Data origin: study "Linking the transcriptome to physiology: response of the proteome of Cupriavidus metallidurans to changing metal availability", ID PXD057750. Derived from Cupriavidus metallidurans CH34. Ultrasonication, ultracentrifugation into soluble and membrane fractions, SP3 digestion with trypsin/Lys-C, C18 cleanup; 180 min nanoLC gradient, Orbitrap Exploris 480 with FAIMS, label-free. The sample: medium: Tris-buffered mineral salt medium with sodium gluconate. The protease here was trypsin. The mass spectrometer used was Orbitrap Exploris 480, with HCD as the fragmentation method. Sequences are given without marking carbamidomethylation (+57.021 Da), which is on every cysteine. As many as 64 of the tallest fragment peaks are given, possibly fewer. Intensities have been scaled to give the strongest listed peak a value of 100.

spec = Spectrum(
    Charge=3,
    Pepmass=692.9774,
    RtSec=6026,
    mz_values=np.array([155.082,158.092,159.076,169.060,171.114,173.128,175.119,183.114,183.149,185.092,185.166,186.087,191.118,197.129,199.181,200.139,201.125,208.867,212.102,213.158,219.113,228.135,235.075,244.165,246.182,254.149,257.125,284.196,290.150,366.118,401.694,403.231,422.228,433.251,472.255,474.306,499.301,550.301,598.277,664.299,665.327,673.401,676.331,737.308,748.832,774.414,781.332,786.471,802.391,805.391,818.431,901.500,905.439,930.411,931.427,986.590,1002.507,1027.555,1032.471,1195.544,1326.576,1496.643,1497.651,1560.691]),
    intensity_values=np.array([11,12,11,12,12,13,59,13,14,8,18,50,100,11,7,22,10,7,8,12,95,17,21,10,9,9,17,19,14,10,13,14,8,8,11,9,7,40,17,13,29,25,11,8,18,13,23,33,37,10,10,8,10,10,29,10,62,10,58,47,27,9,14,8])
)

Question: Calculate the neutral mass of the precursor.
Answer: Applying (m/z − 1.00728) × 3 yields 2075.910 Da.

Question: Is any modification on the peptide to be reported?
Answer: Yes, it bears oxidation on M7.

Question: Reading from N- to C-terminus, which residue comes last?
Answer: R, that is, arginine.

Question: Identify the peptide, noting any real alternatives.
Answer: FAANLSM[Oxidation]MYTEHDFLDR (95%)

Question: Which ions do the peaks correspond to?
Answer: a2 191.118, b2 219.113, y1 175.119, y8 1032.471, int AN 186.087, y9 1195.544, y4 550.301, y6 802.391, y7 931.427, y5 665.327, y10 1326.576, int NL-CO 200.139, int SM[Oxidation] 235.075, y9²⁺ 598.277, int AAN 257.125, int NL 228.135, b3 290.150, y3 403.231, y12-CH4SO iso1 1497.651, int LS-CO 173.128, y6²⁺ 401.694, int LS-H2O 183.114, y1-NH3 158.092, int SM[Oxidation]M 366.118, int LS 201.125, y12-CH4SO 1496.643, y11²⁺ 737.308

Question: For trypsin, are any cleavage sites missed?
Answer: None were missed.

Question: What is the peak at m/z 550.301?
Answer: You are looking at y4 at m/z 550.301, which corresponds to the last 4 residues (FLDR), charge 1+.